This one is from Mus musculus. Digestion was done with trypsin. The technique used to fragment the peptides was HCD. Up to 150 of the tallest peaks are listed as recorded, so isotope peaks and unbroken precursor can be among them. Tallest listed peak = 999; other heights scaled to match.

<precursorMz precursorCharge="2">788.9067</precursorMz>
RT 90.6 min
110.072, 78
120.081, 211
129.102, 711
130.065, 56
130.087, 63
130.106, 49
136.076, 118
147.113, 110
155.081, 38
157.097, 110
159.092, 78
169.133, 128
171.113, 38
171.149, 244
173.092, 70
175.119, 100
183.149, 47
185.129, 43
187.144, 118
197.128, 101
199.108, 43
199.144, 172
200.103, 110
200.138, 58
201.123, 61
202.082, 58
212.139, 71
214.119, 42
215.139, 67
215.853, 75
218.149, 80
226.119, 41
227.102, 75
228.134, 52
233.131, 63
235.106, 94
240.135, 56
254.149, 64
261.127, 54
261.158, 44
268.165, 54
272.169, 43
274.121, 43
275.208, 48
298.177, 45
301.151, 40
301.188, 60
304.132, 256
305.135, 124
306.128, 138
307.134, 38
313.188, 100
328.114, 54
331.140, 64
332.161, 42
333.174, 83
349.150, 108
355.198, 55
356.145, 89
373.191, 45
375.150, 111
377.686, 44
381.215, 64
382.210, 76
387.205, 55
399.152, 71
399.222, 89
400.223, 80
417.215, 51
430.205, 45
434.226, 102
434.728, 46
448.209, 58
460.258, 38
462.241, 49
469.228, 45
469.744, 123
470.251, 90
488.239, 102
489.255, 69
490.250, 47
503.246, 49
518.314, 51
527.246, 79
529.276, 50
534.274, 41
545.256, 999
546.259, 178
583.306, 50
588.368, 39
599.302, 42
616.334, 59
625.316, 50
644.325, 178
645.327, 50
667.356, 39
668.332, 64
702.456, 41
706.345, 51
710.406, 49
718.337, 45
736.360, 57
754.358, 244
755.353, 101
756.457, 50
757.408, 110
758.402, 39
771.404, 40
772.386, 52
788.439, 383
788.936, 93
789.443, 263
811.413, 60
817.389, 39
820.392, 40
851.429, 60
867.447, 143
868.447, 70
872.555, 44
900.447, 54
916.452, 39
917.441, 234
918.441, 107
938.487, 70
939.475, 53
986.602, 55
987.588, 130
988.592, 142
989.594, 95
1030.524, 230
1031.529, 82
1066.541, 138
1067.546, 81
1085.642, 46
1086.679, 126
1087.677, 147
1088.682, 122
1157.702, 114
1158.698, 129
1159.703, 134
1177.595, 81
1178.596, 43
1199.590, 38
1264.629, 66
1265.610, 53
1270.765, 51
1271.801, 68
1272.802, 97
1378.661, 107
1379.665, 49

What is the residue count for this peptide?
14 residues.

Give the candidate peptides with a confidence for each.
#1 VVNSFLC[Carbamidomethyl]LVPDDAK | near certain, 99%

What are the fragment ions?
120.081 immonium F; 129.102 y1-H2O; 130.087 y1-NH3; 130.106 y1-H2O iso1; 147.113 y1; 171.149 a2; 199.144 b2; 200.138 y2-H2O; 201.123 y2-NH3; 218.149 y2; 301.151 internal VNS; 313.188 b3; 328.114 internal PDD; 331.140 internal NSF-H2O; 333.174 y3; 349.150 internal NSF; 373.191 internal C[Carbamidomethyl]LV; 382.210 b4-H2O; 387.205 internal LC[Carbamidomethyl]L; 399.152 internal PDDA; 448.209 y4; 527.246 y5-H2O; 529.276 b5-H2O; 534.274 internal FLC[Carbamidomethyl]L; 545.256 y5; 546.259 y5 iso1; 644.325 y6; 645.327 y6 iso1; 757.408 y7; 820.392 b7; 916.452 b8-NH3; 917.441 y8; 918.441 y8 iso1; 1030.524 y9; 1031.529 y9 iso1; 1177.595 y10; 1178.596 y10 iso1; 1264.629 y11; 1378.661 y12; 1379.665 y12 iso1

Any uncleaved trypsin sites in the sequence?
No missed cleavages.

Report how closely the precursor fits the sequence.
Using the theoretical m/z of 788.9056, one obtains an error of +1.4 ppm.

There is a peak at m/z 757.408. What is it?
The annotation at m/z 757.408 is y7, which stands for the last 7 residues (LVPDDAK), charge 1+.